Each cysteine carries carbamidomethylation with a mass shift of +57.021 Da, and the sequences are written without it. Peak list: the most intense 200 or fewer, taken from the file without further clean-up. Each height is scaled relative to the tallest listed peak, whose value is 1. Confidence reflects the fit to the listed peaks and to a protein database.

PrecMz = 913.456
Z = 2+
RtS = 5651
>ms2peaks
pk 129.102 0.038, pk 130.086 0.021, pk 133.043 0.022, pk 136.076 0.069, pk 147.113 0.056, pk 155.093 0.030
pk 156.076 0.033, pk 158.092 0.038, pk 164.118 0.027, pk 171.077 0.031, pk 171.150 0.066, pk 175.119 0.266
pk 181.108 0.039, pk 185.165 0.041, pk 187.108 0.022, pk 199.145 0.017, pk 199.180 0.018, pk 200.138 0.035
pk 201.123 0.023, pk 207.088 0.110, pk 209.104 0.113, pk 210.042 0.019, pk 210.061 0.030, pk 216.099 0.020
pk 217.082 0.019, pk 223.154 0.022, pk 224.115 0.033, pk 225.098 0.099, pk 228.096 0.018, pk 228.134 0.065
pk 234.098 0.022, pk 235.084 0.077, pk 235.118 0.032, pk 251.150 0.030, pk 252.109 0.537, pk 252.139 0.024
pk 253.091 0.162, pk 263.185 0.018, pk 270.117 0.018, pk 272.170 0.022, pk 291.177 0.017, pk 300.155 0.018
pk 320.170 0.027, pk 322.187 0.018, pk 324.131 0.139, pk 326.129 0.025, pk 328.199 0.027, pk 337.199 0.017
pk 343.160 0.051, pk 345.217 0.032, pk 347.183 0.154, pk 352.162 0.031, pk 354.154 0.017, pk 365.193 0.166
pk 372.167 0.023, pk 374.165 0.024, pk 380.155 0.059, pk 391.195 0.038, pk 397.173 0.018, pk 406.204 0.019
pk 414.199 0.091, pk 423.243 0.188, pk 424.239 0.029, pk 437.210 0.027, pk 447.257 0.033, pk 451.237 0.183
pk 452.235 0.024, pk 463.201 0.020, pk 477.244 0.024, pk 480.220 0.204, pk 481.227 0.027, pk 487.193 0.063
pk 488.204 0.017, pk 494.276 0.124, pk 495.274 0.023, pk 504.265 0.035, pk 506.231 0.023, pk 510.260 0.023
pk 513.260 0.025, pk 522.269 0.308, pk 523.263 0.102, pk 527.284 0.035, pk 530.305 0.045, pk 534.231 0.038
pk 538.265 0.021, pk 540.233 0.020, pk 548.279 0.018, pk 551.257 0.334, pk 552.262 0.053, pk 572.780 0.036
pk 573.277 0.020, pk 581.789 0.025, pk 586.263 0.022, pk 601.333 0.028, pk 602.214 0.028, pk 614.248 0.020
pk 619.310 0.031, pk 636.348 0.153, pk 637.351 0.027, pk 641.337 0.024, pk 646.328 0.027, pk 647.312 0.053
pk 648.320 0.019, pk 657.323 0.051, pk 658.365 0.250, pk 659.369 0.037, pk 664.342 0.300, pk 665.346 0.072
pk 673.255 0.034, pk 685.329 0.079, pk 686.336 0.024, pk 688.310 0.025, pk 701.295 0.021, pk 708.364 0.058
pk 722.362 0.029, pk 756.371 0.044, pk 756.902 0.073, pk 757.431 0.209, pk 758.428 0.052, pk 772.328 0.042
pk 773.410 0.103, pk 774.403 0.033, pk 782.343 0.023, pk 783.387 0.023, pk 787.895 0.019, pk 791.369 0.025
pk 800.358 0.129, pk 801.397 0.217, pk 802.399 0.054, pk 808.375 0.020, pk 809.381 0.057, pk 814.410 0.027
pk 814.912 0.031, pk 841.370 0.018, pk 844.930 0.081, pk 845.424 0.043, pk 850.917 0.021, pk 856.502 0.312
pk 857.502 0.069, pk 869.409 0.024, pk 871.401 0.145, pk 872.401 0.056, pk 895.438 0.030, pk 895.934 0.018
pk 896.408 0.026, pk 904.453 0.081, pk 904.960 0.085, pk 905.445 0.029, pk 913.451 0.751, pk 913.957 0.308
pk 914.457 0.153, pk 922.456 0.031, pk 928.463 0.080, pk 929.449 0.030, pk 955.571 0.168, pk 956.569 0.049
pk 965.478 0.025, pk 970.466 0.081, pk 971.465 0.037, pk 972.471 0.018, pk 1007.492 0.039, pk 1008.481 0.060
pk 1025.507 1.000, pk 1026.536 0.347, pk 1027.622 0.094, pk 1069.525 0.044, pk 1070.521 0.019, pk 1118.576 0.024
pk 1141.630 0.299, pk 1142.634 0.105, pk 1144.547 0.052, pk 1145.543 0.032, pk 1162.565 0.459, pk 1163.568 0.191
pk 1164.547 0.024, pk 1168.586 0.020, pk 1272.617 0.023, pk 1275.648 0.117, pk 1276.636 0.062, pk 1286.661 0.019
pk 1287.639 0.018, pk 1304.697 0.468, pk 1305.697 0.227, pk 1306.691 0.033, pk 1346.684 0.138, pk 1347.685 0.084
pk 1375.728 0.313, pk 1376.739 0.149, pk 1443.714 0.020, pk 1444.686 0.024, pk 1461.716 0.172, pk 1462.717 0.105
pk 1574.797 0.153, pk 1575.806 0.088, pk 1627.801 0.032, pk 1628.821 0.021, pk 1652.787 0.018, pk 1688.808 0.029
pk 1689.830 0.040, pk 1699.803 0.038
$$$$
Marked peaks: 1025.507 (y9); 913.451 (prec++); 252.109 (b2); 1162.565 (y10); 551.257 (b5); 913.957 (prec++ isotope); 664.342 (b6); 175.119 (y1); 801.397 (b7); 480.220 (b4); 1163.568 (y10 isotope); 1461.716 (y13); 365.193 (b3); 347.183 (b3-H2O); 914.457 (prec++ 2nd isotope); 1574.797 (y14); 636.348 (a6); 1346.684 (y12); 1275.648 (y11); 1462.717 (y13 isotope); 773.410 (a7); 523.263 (a5); 414.199 (internal NIDA); 1575.806 (y14 isotope); 904.960 (prec-H2O++ isotope); 1347.685 (y12 isotope); 904.453 (prec-H2O++); 844.930 (y15++); 235.084 (b2-NH3); 665.346 (b6 isotope); 136.076 (immonium Y); 228.134 (internal NI); 1008.481 (y9-NH3); 708.364 (y6); 802.399 (b7 isotope); 552.262 (b5 isotope); 647.312 (b6-NH3); 1144.547 (y10-H2O); 343.160 (internal NID); 845.424 (y15++ isotope); 1007.492 (y9-H2O); 534.231 (b5-NH3); 158.092 (y1-NH3); 391.195 (y3); 572.780 (y10-H2O++); 200.138 (internal NI-CO); 224.115 (a2); 1145.543 (y10-H2O isotope); 235.118 (internal HP); 251.150 (internal IH); 637.351 (a6 isotope); 481.227 (b4 isotope); 646.328 (b6-H2O); 513.260 (y9++); 581.789 (y10++); 374.165 (y3-NH3); 1444.686 (y13-NH3); 783.387 (b7-H2O); 201.123 (internal LS); 234.098 (b2-H2O); 223.154 (internal IH-CO); 1443.714 (y13-H2O); 573.277 (y10-H2O++ isotope); 787.895 (y14++); 648.320 (b6-NH3 isotope); 217.082 (internal SE); 300.155 (internal IDA); 322.187 (internal AIH); 337.199 (a3)
Sequences that fit:
1. HNIDAIHPGYGFLSER (confidence 0.99)
Explained intensity: 50%
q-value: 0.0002
Protein: Pyruvate carboxylase 1 (pyc-1, O17732)
Species: Caenorhabditis elegans
Stretches of unproven order: P8-Y10, G11-L13, S14-E15
Looks chimeric with: VVDHAYDAVVVGAGGAGLR, charge 2, m/z 913.48; its peaks: 199.145 (b2); 522.269 (b5); 530.305 (y6); 658.365 (y8); 685.329 (b6); 757.431 (y9); 800.358 (b7); 856.502 (y10); 871.401 (b8); 955.571 (y11); 970.466 (b9); 1069.525 (b10); 1141.630 (y13); 1304.697 (y14); 1375.728 (y15)

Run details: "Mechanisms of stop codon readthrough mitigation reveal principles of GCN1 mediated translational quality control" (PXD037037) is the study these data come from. Species in the dataset: Caenorhabditis elegans and Homo sapiens. Proteolytic enzyme: trypsin. Instrument: Q Exactive HF (fragmentation by HCD).